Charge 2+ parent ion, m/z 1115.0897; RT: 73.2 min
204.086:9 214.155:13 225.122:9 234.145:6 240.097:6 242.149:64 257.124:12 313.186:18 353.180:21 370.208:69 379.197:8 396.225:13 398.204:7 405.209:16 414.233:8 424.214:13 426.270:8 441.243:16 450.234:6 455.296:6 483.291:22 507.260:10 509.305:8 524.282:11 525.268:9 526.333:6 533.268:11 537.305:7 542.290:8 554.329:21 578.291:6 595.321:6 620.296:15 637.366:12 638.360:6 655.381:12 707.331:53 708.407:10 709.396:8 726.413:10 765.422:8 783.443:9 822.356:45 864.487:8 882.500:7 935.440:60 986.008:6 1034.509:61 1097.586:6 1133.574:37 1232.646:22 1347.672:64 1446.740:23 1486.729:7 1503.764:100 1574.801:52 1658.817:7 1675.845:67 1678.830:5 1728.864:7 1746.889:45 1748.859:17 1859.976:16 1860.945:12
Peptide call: LQQLATAGVDVVVLDSSQGNSK (very strong, 99%)
Elemental formula: C94H161N27O35; Error: +0.0 ppm; Share of listed intensity explained: 85%; Bond coverage: 18 of 21; Order taken from the database: L1-Q2, G19-N20, S21-K22
Peak identities:
204.086 9 ?
214.155 13 a2
225.122 9 b2-NH3
234.145 6 y2
240.097 6 ?
242.149 64 b2
257.124 12 QQ internal
313.186 18 QLA internal
353.180 21 b3-NH3
370.208 69 b3
379.197 8 ?
396.225 13 ?
398.204 7 ?
405.209 16 y4
414.233 8 QLAT internal
424.214 13 ?
426.270 8 ?
441.243 16 QQLA internal
450.234 6 ?
455.296 6 a4
483.291 22 b4
507.260 10 ?
509.305 8 ?
524.282 11 ?
525.268 9 ?
526.333 6 a5
533.268 11 y5
537.305 7 b5-NH3
542.290 8 ?
554.329 21 b5
578.291 6 ?
595.321 6 ?
620.296 15 y6
637.366 12 b6-H2O
638.360 6 ?
655.381 12 b6
707.331 53 y7
708.407 10 b7-H2O
709.396 8 ?
726.413 10 b7
765.422 8 b8-H2O
783.443 9 ?
822.356 45 y8
864.487 8 b9-H2O
882.500 7 b9
935.440 60 y9
986.008 6 y20-NH3^2+
1034.509 61 y10
1097.586 6 ?
1133.574 37 y11
1232.646 22 y12
1347.672 64 y13
1446.740 23 y14
1486.729 7 y15-NH3
1503.764 100 y15
1574.801 52 y16
1658.817 7 y17-NH3
1675.845 67 y17
1678.830 5 ?
1728.864 7 y18-H2O
1746.889 45 y18
1748.859 17 ?
1859.976 16 y19
1860.945 12 ?

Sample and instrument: Taxonomy: Nasonia vitripennis. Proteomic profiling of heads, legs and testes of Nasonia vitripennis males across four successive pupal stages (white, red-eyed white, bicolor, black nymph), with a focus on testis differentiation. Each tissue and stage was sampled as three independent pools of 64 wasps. The protease used was trypsin. Which instrument? Q Exactive HF.